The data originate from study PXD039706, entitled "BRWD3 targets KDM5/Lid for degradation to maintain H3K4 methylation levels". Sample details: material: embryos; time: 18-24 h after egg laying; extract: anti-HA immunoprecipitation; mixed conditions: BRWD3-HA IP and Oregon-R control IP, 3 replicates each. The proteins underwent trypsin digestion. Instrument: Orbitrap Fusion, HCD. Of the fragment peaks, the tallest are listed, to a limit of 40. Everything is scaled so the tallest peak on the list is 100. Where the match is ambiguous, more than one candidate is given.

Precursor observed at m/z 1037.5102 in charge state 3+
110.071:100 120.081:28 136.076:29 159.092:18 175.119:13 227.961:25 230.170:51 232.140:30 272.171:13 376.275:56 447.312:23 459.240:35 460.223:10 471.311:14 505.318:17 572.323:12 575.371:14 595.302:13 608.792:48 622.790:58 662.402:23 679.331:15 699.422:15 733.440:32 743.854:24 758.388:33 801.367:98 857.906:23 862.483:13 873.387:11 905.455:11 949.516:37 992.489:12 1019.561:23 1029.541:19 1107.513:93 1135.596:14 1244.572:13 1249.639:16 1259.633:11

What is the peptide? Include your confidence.
[+229.1629]-NDIGEFSDHLEDLFNWSEASQAK[+229.1629]
How sure: 99%
Competing matches: none in contention

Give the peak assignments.
110.071 is immonium H, 801.367 is b12++, 1107.513 is b8, 622.790 is b9++, 376.275 is y1, 230.170 is cleaved tag, 949.516 is y7, 459.240 is b2, 758.388 is b5, 733.440 is y5, 120.081 is immonium F, 743.854 is b11++, 857.906 is b13++, 662.402 is y4, 447.312 is y2, 159.092 is immonium W, 1249.639 is y9, 679.331 is b10++, 1135.596 is y8, 575.371 is y3, 1244.572 is b9, 862.483 is y6, 992.489 is b7, 572.323 is b3, 905.455 is b6

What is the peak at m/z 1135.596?
The peak at m/z 1135.596 belongs to y8, i.e. the last 8 residues (WSEASQAK), charge 1+.

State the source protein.
Laminin subunit alpha (LanA, Q00174), residues 2309 to 2331 (other genes whose proteins hold it: 1).